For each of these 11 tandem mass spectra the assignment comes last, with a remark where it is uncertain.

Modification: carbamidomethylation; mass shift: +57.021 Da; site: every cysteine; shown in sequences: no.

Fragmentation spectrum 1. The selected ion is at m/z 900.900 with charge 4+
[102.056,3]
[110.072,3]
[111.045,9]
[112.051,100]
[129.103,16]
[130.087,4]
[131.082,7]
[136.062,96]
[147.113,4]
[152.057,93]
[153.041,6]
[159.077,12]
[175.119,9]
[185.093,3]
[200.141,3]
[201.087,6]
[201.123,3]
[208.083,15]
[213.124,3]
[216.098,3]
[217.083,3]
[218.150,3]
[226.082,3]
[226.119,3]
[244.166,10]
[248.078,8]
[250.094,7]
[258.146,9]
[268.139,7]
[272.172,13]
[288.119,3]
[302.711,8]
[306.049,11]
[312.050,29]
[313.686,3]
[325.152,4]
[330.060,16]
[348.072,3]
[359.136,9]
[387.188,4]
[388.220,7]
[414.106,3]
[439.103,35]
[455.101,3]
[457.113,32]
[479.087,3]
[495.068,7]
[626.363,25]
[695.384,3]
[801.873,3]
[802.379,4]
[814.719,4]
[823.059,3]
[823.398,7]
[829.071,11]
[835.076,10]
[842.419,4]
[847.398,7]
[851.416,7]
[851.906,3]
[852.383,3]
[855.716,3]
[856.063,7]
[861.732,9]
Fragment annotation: y(5) (626.363), b(2) (159.077), y(1) (175.119), b(3) (258.146), a(2) (131.082), b(4) (387.188), y(6)-H3PO4 (695.384), y(5)^2+ (313.686), Imm-E (102.056)
Top candidate: SAVESEAATNANNTTSNQNNNSSQNGSLS(ph)PPKER at M+2 (45%)

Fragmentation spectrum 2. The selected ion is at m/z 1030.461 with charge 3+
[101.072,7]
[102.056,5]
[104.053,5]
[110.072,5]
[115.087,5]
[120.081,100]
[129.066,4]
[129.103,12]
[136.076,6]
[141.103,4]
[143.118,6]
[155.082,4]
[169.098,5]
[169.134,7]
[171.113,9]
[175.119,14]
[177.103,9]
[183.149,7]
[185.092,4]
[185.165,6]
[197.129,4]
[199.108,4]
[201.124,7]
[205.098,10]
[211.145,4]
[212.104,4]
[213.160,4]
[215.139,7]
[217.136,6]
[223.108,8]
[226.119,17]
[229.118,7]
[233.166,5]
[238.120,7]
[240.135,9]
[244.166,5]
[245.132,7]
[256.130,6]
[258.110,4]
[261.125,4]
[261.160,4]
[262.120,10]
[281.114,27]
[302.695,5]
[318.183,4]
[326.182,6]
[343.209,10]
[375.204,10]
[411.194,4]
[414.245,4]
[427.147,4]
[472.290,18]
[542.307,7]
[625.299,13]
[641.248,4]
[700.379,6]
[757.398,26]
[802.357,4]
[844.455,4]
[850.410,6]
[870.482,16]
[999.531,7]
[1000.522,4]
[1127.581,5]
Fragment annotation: y(9) (757.398), y(10) (870.482), y(1) (175.119), y(3) (343.209), b(2) (171.113), b(3)-H3PO4 (240.135), y(6) (542.307), Imm-Q (101.072), y(11) (999.531), y(3)-NH3 (326.182), y(8) (700.379), a(2) (143.118), Imm-Y (136.076), Imm-M (104.053), y(12) (1127.581), Imm-E (102.056), y(4) (414.245), b(16)-H3PO4^2+ (802.357)
Top candidate: IGS(ph)SGGGDAVDREYEQLM(ox)QELGGTGAAPAR at M+1 (50%); else IGSS(ph)GGGDAVDREYEQLM(ox)QELGGTGAAPAR at M+1 (35%)
Localization is not certain.
Species: Neurospora crassa

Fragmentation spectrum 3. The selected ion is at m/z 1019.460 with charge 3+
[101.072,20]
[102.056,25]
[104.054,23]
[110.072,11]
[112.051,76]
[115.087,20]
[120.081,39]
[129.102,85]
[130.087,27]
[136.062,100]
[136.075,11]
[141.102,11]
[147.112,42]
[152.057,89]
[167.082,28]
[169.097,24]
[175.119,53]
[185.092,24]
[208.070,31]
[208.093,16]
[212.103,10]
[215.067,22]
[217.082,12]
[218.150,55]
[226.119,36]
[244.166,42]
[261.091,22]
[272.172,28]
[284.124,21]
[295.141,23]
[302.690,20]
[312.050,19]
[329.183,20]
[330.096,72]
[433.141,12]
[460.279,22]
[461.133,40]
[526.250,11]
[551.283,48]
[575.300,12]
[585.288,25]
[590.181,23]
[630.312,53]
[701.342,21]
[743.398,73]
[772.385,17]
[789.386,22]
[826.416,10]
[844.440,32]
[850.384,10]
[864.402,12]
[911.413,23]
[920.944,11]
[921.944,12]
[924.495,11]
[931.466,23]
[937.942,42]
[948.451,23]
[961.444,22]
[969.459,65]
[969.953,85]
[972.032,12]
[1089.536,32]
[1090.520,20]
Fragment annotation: y(1)-H2O (129.102), y(7) (743.398), y(2) (218.150), y(1) (147.112), y(8) (844.440), y(11) (1089.536), y(1)-NH3 (130.087), Imm-E (102.056), y(9) (931.466), y(4) (460.279), y(3)-H2O (329.183), Imm-Q (101.072), y(5) (575.300), y(8)-H2O (826.416)
Top candidate: KTAS(ph)RDTS(ph)ILGSTSGQDTGTSTPADLEAK at M+1 (10%); else KTASRDT(ph)S(ph)ILGSTSGQDTGTSTPADLEAK at M+1 (5%); else KTASRDTS(ph)ILGSTSGQDT(ph)GTSTPADLEAK at M+1 (5%); else KTASRDTS(ph)ILGS(ph)TSGQDTGTSTPADLEAK at M+1 (5%)
Localization is not certain.

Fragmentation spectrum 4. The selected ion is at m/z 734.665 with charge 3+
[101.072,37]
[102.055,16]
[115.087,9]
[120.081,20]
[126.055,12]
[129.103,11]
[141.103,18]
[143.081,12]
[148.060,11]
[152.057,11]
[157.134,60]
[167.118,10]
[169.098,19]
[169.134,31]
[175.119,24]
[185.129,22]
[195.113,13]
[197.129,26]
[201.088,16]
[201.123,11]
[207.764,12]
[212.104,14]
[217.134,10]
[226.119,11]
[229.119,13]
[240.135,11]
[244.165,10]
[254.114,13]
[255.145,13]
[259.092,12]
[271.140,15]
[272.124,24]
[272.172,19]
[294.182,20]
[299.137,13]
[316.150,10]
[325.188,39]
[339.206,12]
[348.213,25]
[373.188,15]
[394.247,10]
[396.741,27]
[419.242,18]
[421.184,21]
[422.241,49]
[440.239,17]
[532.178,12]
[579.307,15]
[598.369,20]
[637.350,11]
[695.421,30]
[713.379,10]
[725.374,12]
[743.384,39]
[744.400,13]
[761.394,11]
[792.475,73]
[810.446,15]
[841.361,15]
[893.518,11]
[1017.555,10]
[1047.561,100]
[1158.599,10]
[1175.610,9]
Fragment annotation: y(6) (695.421), y(6)^2+ (348.213), y(1) (175.119), y(5) (598.369), Imm-E (102.055), y(7) (810.446)
Top candidate: MADNTES(ph)PPPVGNDPPVARR at M+2 (30%); else MADNT(ph)ESPPPVGN(deam)DPPVARR at M+1 (5%); else MADNT(ph)ESPPPVGNDPPVARR at M+2 (5%)

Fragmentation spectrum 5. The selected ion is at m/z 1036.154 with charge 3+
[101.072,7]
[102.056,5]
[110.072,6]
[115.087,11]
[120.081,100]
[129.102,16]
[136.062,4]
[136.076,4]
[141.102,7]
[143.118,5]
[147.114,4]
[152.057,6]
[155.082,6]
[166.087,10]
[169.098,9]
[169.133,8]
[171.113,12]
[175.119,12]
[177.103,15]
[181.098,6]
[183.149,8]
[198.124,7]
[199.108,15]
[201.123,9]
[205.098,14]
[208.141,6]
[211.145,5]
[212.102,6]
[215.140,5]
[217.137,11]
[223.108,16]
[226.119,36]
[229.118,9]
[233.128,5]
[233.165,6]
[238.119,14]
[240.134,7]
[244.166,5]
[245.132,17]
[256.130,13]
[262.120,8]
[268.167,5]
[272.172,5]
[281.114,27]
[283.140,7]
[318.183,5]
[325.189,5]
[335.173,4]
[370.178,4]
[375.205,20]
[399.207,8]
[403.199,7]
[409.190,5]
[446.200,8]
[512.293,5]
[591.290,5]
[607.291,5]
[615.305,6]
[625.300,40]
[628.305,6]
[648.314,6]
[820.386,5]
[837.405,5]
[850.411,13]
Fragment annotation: Imm-F (120.081), y(6) (625.300), internal-AGP (226.119), y(2) (223.108), internal-PTG-H2O (238.119), y(2)-H2O (205.098), internal-PTG (256.130), y(8) (850.411), y(1) (166.087), internal-GFG (262.120), internal-PGQ (283.140), internal-PTGF (403.199), Imm-Q (101.072), internal-GPG (212.102), y(6)-H2O (607.291), y(4)-H2O (409.190), internal-VPQ (325.189), Imm-Y (136.076), y(3) (370.178)
Top candidate: LM(ox)ITAGPGQAS(ph)PAPYGQTNGFVPQPTGFGF at M+2 (45%); else LM(ox)ITAGPGQASPAPYGQT(ph)NGFVPQPTGFGF at M+2 (5%); else LM(ox)ITAGPGQASPAPY(ph)GQTNGFVPQPTGFGF at M+2 (5%)
Localization is not certain.

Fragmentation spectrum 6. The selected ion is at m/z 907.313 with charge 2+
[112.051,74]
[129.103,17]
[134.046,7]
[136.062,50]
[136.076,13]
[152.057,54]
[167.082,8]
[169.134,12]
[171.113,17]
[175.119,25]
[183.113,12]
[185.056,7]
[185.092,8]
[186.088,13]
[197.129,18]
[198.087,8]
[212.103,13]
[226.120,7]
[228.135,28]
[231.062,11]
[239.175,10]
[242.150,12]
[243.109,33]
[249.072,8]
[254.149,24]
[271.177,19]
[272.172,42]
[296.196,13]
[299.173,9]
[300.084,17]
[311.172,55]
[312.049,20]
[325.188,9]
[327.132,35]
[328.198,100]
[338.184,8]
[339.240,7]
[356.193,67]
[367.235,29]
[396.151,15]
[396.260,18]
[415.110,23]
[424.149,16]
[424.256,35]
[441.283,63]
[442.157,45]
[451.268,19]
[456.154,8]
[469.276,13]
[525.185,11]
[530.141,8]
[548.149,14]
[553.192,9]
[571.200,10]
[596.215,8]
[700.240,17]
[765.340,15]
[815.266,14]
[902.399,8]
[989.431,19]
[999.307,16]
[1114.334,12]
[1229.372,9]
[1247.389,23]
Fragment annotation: a(5) (328.198), b(5) (356.193), a(6) (441.283), b(3) (228.135), y(12)-H3PO4 (1247.389), a(4) (271.177), b(6)-H2O (451.268), b(2) (171.113), y(5)-H3PO4 (548.149), b(6) (469.276), y(2)-H2O (231.062), b(4) (299.173), y(2) (249.072), b(5)-H2O (338.184), y(1) (134.046)
Top candidate: LGGAGLPGGDDEEDS(ph)DDD (90%)
Molecular formula: C67H101N18O39P; Calculated mass: 1812.6211 Da; Explained intensity: 30%; Backbone bonds with an ion: 7 of 17; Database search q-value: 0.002; Species: Neurospora crassa; Stretches of unproven order: L1-G2, P7-D16

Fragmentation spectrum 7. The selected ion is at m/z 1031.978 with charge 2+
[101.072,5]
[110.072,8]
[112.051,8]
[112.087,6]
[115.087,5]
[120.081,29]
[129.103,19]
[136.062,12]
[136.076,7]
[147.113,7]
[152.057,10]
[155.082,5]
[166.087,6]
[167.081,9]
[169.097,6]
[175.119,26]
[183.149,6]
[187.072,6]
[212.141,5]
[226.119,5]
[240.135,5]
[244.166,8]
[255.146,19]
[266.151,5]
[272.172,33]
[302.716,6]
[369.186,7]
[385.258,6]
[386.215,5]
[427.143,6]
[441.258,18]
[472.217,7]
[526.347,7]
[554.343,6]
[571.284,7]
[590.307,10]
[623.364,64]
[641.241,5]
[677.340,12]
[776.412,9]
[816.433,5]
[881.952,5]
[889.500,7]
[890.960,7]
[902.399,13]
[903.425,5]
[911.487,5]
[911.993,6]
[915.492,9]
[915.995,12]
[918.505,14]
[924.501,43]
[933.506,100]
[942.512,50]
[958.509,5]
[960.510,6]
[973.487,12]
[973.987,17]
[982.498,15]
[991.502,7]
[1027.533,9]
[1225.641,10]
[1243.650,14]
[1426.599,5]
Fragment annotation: b(7)-H3PO4 (623.364), y(2) (272.172), Imm-F (120.081), y(1) (175.119), y(2)-NH3 (255.146), b(5) (441.258), prec-H3PO4^2+ (982.498), y(12)-H3PO4 (1243.650), y(6) (677.340), y(5) (590.307), y(7) (776.412), y(3)-NH3 (369.186), y(8) (889.500), a(6) (526.347), Imm-R-NH3 (112.087), b(6) (554.343), y(3) (386.215), y(9)-H3PO4 (958.509)
Top candidate: LGGGRIS(ph)PTSS(ph)IVSGFNPR at M+1 (70%); else LGGGRIS(ph)PTS(ph)SIVSGFNPR at M+1 (15%); else LGGGRIS(ph)PT(ph)SSIVSGFNPR at M+1 (10%)
Localization is not certain.
Species: Neurospora crassa

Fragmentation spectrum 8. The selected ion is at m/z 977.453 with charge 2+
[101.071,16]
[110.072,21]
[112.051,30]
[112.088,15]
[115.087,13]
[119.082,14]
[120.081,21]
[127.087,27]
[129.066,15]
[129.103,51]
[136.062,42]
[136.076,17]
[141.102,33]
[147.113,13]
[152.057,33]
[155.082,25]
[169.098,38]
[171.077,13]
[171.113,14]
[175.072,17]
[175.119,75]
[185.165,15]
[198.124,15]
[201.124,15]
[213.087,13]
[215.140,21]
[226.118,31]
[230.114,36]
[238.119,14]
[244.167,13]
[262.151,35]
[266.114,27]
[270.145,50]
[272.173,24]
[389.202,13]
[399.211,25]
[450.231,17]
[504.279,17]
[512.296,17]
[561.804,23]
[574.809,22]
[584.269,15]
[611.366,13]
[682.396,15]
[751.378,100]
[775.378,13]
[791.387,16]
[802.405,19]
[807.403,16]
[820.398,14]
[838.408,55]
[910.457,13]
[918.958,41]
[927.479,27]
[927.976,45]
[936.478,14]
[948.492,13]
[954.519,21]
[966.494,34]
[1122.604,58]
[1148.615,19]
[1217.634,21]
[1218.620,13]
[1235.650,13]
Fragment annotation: y(7) (751.378), y(1) (175.119), y(8) (838.408), b(3)-H2O (270.145), prec-H3PO4^2+ (927.976), y(2) (262.151), y(9) (966.494), y(11)-H3PO4^2+ (574.809), Imm-F (120.081), y(11)-H3PO4 (1148.615), b(2) (175.072), y(4) (450.231), Imm-R-NH3 (112.088), y(8)-H2O (820.398), y(9)-H2O (948.492), b(4) (389.202), y(12)-H3PO4 (1235.650)
Top candidate: SSLTSGSSS(ph)IKSPGFSTSR at M+1 (75%); else SSLTSGSSSIKS(ph)PGFSTSR at M+1 (15%)
Localization is not certain.
Species: Neurospora crassa

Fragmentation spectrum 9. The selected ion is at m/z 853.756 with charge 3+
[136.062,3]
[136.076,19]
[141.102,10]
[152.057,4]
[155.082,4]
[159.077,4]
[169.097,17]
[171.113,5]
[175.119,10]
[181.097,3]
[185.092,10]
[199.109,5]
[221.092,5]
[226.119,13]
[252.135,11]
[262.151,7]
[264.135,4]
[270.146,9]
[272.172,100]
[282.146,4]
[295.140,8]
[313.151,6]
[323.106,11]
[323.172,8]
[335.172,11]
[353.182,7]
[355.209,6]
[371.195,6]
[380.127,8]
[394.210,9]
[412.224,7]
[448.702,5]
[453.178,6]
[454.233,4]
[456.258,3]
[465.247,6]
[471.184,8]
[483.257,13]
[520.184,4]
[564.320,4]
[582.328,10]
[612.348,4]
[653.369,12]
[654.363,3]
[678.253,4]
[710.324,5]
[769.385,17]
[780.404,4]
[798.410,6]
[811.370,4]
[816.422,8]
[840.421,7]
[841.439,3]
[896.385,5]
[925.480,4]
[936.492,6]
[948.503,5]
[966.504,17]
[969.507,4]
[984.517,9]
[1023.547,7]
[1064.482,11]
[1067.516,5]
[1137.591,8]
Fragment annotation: y(2) (272.172), y(10)-H3PO4 (966.504), internal-AP (169.097), b(3) (226.119), b(6) (483.257), b(8) (653.369), y(10) (1064.482), internal-APT-H2O (252.135), y(1) (175.119), b(7) (582.328), internal-AP-CO (141.102), b(5)-H2O (394.210), internal-APT (270.146), b(4)-H2O (295.140), b(5) (412.224), b(12) (1023.547), b(6)-H2O (465.247), y(8)-H3PO4 (798.410), y(3)-H3PO4 (355.209), b(4) (313.151), internal-APTT (371.195), internal-VA (171.113), internal-PT (199.109), y(8) (896.385), y(8)^2+ (448.702), b(2) (155.082), internal-AS (159.077), internal-PAPTS (454.233), b(7)-H2O (564.320), internal-PT-H2O (181.097)
Top candidate: PGASVAVAPTTAPATTTPAPTSAST(ph)PR at M+1 (95%)
Molecular formula: C106H177N30O41P; Calculated mass: 2557.2425 Da; Explained intensity: 60%; Backbone bonds with an ion: 12 of 26; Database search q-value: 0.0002; Species: Neurospora crassa; Stretches of unproven order: P1-G2, P9-A12, P13-T17, P18-A19, P20-T25

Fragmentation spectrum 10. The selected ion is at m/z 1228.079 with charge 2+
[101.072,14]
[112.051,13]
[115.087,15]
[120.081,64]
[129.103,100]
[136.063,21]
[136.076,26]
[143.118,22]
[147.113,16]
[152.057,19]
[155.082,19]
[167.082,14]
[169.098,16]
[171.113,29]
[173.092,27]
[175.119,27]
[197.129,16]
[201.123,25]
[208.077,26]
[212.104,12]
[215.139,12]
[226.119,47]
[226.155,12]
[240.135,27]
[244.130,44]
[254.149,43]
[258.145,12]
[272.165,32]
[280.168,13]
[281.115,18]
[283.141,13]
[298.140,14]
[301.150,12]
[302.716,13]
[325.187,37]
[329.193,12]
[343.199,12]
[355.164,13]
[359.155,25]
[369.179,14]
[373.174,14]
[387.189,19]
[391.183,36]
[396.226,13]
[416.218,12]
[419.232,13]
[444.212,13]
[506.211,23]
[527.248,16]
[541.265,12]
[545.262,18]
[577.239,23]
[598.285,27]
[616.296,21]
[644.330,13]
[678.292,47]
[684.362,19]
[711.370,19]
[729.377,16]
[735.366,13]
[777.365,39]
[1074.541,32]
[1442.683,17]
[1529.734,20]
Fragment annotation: internal-TAA-H2O (226.119), y(6) (678.292), internal-TAA (244.130), b(3)-H2O (254.149), y(7) (777.365), b(4)-H2O (325.187), y(3) (391.183), b(3) (272.165), y(10) (1074.541), b(2) (171.113), internal-SGL-H2O (240.135), b(7)-H2O (598.285), internal-TAAD (359.155), y(4) (506.211), a(2) (143.118), b(7) (616.296), y(15)-H3PO4 (1529.734), b(8)-H2O (711.370), internal-ADSL (387.189), b(8) (729.377), y(3)-H2O (373.174), internal-ADKE (444.212), b(5)-H2O (396.226), internal-TADK (416.218), b(4) (343.199), internal-SGL (258.145)
Top candidate: GLTAADSLVSGLES(ph)PSIVTADKED (95%)
Molecular formula: C100H168N25O44P; Calculated mass: 2454.1415 Da; Explained intensity: 47%; Backbone bonds with an ion: 10 of 23; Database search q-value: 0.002; Species: Neurospora crassa; Stretches of unproven order: G1-L2, A5-S7, V9-S14, P15-I17, T19-A20, K22-D24

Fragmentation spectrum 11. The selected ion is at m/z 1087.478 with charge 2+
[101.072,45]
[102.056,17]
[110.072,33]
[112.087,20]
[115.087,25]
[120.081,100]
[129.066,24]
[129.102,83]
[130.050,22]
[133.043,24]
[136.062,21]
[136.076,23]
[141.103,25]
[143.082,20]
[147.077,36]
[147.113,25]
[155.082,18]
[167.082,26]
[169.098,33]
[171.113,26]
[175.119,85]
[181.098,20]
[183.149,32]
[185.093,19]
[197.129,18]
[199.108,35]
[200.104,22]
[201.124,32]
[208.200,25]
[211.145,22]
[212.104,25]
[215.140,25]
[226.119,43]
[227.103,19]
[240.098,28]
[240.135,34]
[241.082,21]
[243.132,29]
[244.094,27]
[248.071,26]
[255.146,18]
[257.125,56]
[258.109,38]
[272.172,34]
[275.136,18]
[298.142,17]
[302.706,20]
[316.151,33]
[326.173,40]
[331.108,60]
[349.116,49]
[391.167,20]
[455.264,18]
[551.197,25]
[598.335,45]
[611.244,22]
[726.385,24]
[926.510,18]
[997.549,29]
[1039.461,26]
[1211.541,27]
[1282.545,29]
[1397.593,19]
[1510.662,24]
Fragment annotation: b(3)-H2O (331.108), y(2)-H2O (257.125), b(3) (349.116), Imm-Q (101.072), y(2)-NH3 (258.109), y(1) (147.077), internal-SDI (316.151), y(12) (1282.545), internal-DAG (244.094), b(2) (248.071), y(9) (1039.461), b(5) (551.197), y(1)-H2O (129.066), a(1) (133.043), y(14) (1510.662), y(1)-NH3 (130.050), y(5) (611.244), internal-STMA (391.167), y(13) (1397.593), y(2) (275.136), internal-SDI-H2O (298.142)
Top candidate: CSTMAILDAGDSDILADQQQ, carrying a sodium ion in place of a proton (+21.982 Da) at an undetermined site (90%)
Species: Neurospora crassa

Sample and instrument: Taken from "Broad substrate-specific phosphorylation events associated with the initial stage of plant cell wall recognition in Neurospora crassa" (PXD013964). Sample from Neurospora crassa. The digestion used trypsin. Mass spectrometer used: Q Exactive.